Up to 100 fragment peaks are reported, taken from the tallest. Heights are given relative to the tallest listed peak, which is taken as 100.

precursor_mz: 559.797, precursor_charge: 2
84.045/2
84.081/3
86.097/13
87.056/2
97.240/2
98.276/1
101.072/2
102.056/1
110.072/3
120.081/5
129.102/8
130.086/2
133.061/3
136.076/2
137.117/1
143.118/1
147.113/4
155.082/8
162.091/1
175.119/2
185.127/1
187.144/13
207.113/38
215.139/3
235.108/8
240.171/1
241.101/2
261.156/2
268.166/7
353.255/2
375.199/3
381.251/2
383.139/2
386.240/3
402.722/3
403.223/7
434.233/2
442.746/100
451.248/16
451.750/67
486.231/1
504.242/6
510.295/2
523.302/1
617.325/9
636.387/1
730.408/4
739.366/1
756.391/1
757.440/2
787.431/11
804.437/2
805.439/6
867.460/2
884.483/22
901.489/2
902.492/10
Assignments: 147.113 (y1+), 261.156 (y2+), 375.199 (y3+), 504.242 (y4+), 617.325 (y5+), 730.408 (y6+), 787.431 (y7+), 884.483 (y8+), 442.746 (y8++), 235.108 (b2+), 129.102 (y1-H2O+), 130.086 (y1-NH3+), 486.231 (y4-H2O+), 867.460 (y8-NH3+), 434.233 (y8-NH3++), 207.113 (a2+), 155.082 (PG internal), 268.166 (PGL internal), 381.251 (PGLL internal), 510.295 (PGLLE internal), 84.045 (immonium E-H2O), 84.081 (immonium K-NH3), 86.097 (immonium L/I), 87.056 (immonium N), 102.056 (immonium E), 120.081 (immonium F)
Shortlist:
- SFPGLLENNK 0.99
Cleavages seen: 8 of 9
Order taken from the database: S1-F2

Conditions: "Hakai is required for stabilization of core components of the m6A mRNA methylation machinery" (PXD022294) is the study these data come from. Derived from Drosophila melanogaster. Conditions of this sample: strain: S2R+; material: cells; silac mix: Hakai knockdown (heavy) vs lacZ control knockdown (light), forward. The digestion used trypsin. Acquisition details: instrument Q Exactive Plus, fragmentation HCD.